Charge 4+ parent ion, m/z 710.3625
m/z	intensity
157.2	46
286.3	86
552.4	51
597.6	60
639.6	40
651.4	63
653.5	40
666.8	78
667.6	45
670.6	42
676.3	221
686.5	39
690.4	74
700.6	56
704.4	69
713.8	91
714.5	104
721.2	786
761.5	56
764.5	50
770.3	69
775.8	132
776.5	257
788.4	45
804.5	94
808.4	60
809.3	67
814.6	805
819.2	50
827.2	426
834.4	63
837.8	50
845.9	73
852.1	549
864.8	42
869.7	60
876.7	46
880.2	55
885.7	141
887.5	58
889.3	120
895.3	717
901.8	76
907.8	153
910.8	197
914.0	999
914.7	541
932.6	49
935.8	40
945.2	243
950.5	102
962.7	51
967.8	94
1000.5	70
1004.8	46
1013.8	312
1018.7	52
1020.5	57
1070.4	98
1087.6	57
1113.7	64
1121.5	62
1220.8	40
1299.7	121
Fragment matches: 704.4 (y6); 761.5 (y7 +G); 1018.7 (y10 +SGI); 721.2 (y13^2 +HRE); 827.2 (y15^2 +PD); 945.2 (y17^2 +VH); 1013.8 (y18^2 +H); 676.3 (y18^3); 1070.4 (y19^2 +L); 713.8 (y19^3); 775.8 (y20^3 +W); 1220.8 (y21^2 +D); 852.1 (y22^3 +I); 914.0 (y24^3 +GE); 950.5 (b8); 910.8 (b15^2); 1000.5 (y10-H2O); 932.6 (b8-H2O); 286.3 (b3 or y2-H2O); 895.3 (y16^2 or y23^3)
Putative IDs:
* VGEIDWLHVHPDHRESGIGSSLLER (0.99)
Elemental formula: C124H192N38O39 | Bonds covered: 12 of 24 | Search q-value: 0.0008 | Neutral mass: 2837.421 Da

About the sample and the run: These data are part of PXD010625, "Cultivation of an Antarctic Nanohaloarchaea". The protease here was trypsin. The spectra were recorded on Orbitrap Fusion Lumos. MS2 resolution: low (0.5 m/z tolerance).